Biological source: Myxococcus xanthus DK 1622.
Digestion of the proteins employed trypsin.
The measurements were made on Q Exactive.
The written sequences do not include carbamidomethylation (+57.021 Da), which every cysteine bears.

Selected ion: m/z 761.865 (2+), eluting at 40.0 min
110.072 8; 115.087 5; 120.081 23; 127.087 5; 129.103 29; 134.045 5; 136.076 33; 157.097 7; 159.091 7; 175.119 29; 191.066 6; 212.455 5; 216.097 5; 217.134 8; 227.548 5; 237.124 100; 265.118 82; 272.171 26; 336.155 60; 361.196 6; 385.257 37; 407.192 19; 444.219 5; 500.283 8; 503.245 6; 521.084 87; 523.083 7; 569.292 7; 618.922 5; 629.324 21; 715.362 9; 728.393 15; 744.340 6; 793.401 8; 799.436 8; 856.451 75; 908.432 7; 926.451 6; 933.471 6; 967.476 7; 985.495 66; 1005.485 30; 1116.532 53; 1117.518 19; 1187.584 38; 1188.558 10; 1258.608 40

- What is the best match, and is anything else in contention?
  TYAAMEGAVEDLPR
Posterior probability: 99%

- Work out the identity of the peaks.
  136.08 immonium Y
175.12 y1
237.12 a2
265.12 b2
272.17 y2
336.16 b3
385.26 y3
407.19 b4
500.28 y4
629.32 y5
728.39 y6
799.44 y7
856.45 y8
967.48 y9-H2O
985.50 y9
1116.53 y10
1187.58 y11
1258.61 y12

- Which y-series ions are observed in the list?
  y1, y2, y3, y4, y5, y6, y7, y8, y9, y10, y11 and y12.

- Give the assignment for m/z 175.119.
  The ion at m/z 175.119 is y1, corresponding to the last residue (R), charge 1+.

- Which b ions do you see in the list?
  b2, b3 and b4.